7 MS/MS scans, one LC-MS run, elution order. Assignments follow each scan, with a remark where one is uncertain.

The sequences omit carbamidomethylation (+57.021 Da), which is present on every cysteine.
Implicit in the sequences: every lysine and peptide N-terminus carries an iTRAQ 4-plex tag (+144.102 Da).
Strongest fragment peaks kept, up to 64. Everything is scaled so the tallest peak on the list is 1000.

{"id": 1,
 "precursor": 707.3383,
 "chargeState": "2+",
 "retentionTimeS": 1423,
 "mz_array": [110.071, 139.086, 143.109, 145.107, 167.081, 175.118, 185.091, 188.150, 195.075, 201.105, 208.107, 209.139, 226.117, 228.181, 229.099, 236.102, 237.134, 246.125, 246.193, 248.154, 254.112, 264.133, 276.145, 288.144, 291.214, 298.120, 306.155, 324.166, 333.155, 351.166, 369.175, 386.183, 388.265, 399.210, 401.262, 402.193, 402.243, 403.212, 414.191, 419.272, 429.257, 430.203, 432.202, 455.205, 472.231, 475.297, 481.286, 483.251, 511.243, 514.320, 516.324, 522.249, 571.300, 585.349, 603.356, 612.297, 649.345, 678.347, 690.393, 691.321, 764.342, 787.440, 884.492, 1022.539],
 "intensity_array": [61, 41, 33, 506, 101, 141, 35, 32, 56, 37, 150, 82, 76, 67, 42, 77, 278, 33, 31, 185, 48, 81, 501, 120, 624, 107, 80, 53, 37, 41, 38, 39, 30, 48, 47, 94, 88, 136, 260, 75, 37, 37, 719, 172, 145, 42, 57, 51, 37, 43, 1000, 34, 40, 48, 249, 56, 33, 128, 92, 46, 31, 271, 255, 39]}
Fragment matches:
291.214,y1 +K
419.272,y2 +Q
516.324,y3 +P
603.356,y4 +S
690.393,y5 +S
787.440,y6 +P
884.492,y7 +P
276.145,b1 +M
401.262,y2-H2O
402.243,y2-NH3
585.349,y4-H2O
432.202,b3-H3PO4
248.154,a1
167.081,int PS-H2O
185.091,int PS
226.117,int PQ
369.175,int PPSS
145.107,whole tag
Peptide call: MSS[+79.9663]PPSSPQK (prob. 90%) / MS[+79.9663]SPPSSPQK (prob. 5%)
Modifications: phosphorylation on S3 | Precursor mass error: +0.4 ppm | Protein match: Fibronectin type-III domain-containing protein 3A (FNDC3A, Q9Y2H6) | Neutral mass: 1412.662 Da | Residues the ladder does not order: S2-S3

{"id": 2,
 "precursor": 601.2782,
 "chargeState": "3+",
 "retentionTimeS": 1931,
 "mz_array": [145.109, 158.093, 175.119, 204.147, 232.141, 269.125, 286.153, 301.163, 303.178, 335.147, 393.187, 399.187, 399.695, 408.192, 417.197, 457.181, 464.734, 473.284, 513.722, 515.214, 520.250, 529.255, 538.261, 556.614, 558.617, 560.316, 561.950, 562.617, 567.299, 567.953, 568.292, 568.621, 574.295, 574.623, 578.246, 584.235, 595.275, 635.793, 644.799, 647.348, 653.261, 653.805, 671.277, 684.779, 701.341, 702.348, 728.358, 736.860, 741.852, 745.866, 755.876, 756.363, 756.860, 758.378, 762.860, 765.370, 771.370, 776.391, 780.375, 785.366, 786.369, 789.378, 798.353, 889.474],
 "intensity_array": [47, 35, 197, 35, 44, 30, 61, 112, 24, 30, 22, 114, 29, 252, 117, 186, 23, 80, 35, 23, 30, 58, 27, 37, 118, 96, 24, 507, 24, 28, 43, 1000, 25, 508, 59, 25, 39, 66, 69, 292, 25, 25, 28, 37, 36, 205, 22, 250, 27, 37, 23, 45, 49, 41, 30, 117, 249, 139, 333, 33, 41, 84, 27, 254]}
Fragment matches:
175.119,y1 +R
303.178,y2 +Q
473.284,y4 +GL
560.316,y5 +S
647.348,y6 +S
776.391,y7 +E
889.474,y8 +L
702.348,y13^2+
232.141,b1 +S
335.147,b5^2+
457.181,b7^2+ +ED
513.722,b8^2+ +L
578.246,b9^2+ +E
158.093,y1-NH3
286.153,y2-NH3
758.378,y7-H2O
736.860,y14-H3PO4^2+
301.163,b2-H3PO4
408.192,b7-H3PO4^2+
464.734,b8-H3PO4^2+
529.255,b9-H3PO4^2+
644.799,b12-H3PO4^2+
684.779,b12-H2O^2+
701.341,b13-H3PO4^2+
765.370,b14-H3PO4^2+
204.147,a1
568.621,prec-H3PO4^3+
595.275,prec-H2O^3+
417.197,int LESS
145.109,whole tag
Peptide call: SS[+79.9663]GGREDLESSGLQR (prob. 90%) / S[+79.9663]SGGREDLESSGLQR (prob. 5%)
Modifications: phosphorylation on S2 | Precursor mass error: +0.1 ppm | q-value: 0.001 | Protein match: Jupiter microtubule associated homolog 1 (JPT1, Q9UK76) | Neutral mass: 1800.813 Da | Residues the ladder does not order: G3-R5, E6-D7, G12-L13

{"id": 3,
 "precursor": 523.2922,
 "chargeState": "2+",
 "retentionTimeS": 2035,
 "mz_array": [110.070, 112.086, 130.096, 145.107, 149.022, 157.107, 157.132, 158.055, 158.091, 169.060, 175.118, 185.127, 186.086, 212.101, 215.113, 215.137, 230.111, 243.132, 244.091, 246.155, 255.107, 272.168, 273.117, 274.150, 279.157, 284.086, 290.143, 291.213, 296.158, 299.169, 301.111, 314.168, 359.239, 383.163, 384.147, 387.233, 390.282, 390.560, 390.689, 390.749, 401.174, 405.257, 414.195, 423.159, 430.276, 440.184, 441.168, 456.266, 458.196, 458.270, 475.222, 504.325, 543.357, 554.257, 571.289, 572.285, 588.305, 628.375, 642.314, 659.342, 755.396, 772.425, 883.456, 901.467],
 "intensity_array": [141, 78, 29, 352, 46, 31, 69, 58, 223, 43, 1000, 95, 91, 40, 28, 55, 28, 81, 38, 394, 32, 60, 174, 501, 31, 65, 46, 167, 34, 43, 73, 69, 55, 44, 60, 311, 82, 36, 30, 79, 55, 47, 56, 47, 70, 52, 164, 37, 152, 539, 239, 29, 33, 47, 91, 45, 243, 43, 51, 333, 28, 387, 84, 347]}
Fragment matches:
175.118,y1 +R
290.143,y2 +D
475.222,y4 +GQ
588.305,y5 +L
659.342,y6 +A
772.425,y7 +L
274.150,b1 +E
387.233,b2 +L
458.270,b3 +A
628.375,b5 +LG
157.107,y1-H2O
158.091,y1-NH3
273.117,y2-NH3
401.174,y3-NH3
458.196,y4-NH3
642.314,y6-NH3
755.396,y7-NH3
246.155,a1
359.239,a2
430.276,a3
157.132,int LA-CO
185.127,int LA
186.086,int GQ
244.091,int QD
299.169,int LGQ
301.111,int GQD
414.195,int LGQD
112.086,Imm-R-NH3
145.107,whole tag
Peptide call: ELALGQDR (prob. 98%)
Modifications: only the fixed ones | Precursor mass error: +1.2 ppm | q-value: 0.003 | Neutral mass: 1044.570 Da | Residues the ladder does not order: none

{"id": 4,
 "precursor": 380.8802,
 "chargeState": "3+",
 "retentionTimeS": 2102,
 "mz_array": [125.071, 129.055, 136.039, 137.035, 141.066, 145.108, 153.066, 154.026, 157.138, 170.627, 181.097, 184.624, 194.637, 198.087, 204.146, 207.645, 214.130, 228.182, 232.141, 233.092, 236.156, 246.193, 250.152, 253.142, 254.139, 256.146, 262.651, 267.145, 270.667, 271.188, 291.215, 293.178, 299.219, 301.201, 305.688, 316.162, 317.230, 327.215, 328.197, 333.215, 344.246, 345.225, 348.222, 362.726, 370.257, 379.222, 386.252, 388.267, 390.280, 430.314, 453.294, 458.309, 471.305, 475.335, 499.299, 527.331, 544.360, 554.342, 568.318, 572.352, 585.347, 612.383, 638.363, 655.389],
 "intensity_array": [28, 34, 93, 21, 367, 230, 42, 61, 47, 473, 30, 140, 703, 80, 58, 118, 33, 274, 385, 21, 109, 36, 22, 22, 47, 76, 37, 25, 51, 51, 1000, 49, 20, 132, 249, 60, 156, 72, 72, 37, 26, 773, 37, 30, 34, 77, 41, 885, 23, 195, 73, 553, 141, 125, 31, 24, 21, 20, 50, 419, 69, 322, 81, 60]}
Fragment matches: none
Peptide call: unidentified
Neutral mass: 1139.619 Da

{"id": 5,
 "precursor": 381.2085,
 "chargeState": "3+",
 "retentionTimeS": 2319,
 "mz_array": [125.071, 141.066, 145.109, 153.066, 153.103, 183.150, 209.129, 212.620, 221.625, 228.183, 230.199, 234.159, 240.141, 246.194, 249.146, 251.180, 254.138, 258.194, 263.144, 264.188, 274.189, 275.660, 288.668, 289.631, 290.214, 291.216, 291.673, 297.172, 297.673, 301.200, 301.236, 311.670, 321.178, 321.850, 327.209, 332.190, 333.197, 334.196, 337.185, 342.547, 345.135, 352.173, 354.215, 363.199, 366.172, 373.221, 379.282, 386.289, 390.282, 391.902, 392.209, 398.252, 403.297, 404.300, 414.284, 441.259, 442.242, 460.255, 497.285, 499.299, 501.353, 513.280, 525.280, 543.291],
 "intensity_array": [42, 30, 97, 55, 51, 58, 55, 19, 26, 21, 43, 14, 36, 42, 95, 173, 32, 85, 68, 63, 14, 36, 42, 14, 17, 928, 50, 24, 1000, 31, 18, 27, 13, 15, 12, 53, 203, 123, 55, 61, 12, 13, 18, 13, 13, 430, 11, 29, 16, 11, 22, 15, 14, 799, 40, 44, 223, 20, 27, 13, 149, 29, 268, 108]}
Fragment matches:
291.216,y1 +K
404.300,y2 +L
501.353,y3 +P
251.180,y3^2+
258.194,b1 +L
373.221,b2 +D
460.255,b3 +S
274.189,y1-NH3
386.289,y2-H2O
442.242,b3-H2O
543.291,b4-H3PO4
230.199,a1
145.109,whole tag
Peptide call: LDST[+79.9663]PLK (prob. 75%) / LDS[+79.9663]TPLK (prob. 20%)
Protein match: Katanin p60 ATPase-containing subunit A1 (KATNA1, O75449) | Neutral mass: 1140.604 Da

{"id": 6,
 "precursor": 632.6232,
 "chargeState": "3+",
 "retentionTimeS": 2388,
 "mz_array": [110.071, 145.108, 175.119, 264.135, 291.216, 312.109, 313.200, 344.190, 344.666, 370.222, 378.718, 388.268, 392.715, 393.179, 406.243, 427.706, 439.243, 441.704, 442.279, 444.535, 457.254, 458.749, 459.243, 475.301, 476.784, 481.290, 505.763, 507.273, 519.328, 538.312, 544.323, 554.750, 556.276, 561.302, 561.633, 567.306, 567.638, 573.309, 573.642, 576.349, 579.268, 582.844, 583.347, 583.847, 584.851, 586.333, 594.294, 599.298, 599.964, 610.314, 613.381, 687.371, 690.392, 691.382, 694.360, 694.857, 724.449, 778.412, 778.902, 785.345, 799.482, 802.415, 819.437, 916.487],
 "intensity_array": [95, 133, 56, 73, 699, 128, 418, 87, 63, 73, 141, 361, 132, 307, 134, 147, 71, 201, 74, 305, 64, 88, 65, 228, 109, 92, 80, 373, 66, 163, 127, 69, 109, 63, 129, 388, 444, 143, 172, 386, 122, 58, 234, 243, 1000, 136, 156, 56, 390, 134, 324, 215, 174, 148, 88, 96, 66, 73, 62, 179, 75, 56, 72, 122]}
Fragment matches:
291.216,y1 +K
406.243,y2 +D
519.328,y3 +L
576.349,y4 +G
690.392,y5 +N
819.437,y6 +E
916.487,y7 +P
458.749,y7^2+
507.273,y8^2+ +P
579.268,b4
802.415,y6-NH3
610.314,y10-H3PO4^2+
694.360,y12-H3PO4^2+
313.200,b2-H3PO4
481.290,b4-H3PO4
785.345,b6-H3PO4
441.704,b7-H3PO4^2+
554.750,b9-H3PO4^2+
599.964,prec-H3PO4^3+
110.071,Imm-H
145.108,whole tag
459.243,y7^2+ isotope
694.857,y12-H3PO4^2+ isotope
Peptide call: VS[+79.9663]PAHS[+79.9663]PPENGLDK (prob. 99%)
Modifications: phosphorylation on S2 and phosphorylation on S6 | Precursor mass error: +0.4 ppm | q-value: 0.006 | Protein match: Transducin-like enhancer protein 3 (TLE3, Q04726) | Neutral mass: 1894.848 Da | Residues the ladder does not order: V1-A4, H5-S6

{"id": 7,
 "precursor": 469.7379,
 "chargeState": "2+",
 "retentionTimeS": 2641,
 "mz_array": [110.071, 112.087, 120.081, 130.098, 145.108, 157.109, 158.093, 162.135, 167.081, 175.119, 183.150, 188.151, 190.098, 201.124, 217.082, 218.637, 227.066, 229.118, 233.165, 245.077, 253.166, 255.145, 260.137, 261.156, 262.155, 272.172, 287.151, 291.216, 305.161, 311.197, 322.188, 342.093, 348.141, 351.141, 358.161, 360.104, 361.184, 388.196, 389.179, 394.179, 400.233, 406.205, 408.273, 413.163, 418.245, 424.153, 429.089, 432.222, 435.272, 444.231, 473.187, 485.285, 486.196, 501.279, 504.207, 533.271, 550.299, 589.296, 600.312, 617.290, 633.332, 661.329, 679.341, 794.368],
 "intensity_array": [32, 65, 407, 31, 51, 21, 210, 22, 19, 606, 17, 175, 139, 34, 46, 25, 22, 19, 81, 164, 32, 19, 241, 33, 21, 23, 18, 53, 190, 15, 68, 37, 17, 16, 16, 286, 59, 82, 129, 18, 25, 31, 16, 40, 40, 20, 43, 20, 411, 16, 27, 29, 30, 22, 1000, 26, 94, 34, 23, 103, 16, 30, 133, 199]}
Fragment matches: none
Peptide call: unidentified
Neutral mass: 937.461 Da

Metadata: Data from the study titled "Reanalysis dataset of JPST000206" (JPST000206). Material from Homo sapiens was analysed. The sample: strain: HCT116; material: cells; extract: IMAC phosphopeptide enrichment; itraq mix: metastatic clone (116, 117) and non-metastatic parent clone (114, 115). Digest: trypsin. Data were collected on LTQ Orbitrap Velos.